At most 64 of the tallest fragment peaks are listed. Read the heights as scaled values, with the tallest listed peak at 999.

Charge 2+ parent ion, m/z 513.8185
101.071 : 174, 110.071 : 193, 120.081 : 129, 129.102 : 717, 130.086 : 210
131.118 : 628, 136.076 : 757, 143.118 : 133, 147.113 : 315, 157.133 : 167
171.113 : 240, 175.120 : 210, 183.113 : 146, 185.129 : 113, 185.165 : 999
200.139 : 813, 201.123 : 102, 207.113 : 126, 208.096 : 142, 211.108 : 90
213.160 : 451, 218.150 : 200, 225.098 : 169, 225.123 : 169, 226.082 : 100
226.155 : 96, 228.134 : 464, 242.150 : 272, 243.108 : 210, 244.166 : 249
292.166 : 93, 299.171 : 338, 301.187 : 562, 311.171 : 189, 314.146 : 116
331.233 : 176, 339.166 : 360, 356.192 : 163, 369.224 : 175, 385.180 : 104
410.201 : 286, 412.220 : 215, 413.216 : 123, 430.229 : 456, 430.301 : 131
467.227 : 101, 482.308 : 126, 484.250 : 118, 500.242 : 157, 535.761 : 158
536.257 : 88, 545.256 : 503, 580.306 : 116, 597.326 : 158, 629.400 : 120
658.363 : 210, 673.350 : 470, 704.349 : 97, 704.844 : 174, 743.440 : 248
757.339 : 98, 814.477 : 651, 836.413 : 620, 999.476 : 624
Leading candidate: VLANAQVLAK (0.99)
Modifications: none
Molecular formula: C46H83N13O13
Mass error: -0.9 ppm
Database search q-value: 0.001
Neutral mass: 1025.622 Da
Residues whose order the peaks leave open: V1-L2, A5-Q6
Fragment annotation: 101.071 (immonium Q), 129.102 (y_1-H2O), 130.086 (y_1-NH3), 147.113 (y_1), 185.165 (a_2), 200.139 (y_2-H2O), 201.123 (y_2-NH3), 213.160 (b_2), 218.150 (y_2), 299.171 (int LAN), 314.146 (int NAQ), 331.233 (y_3), 385.180 (int ANAQ), 413.216 (int NAQV), 430.301 (y_4), 580.306 (b_6-NH3), 629.400 (y_6), 743.440 (y_7), 814.477 (y_8)

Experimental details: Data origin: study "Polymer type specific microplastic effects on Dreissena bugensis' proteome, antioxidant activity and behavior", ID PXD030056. The sample analysed here came from Dreissena rostriformis bugensis. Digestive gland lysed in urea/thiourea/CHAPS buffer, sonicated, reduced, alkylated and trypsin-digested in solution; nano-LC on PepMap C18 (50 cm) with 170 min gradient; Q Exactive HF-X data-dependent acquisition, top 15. Sample conditions: material: digestive gland. The peptides come from proteins digested with trypsin. Which instrument? Q Exactive HF-X.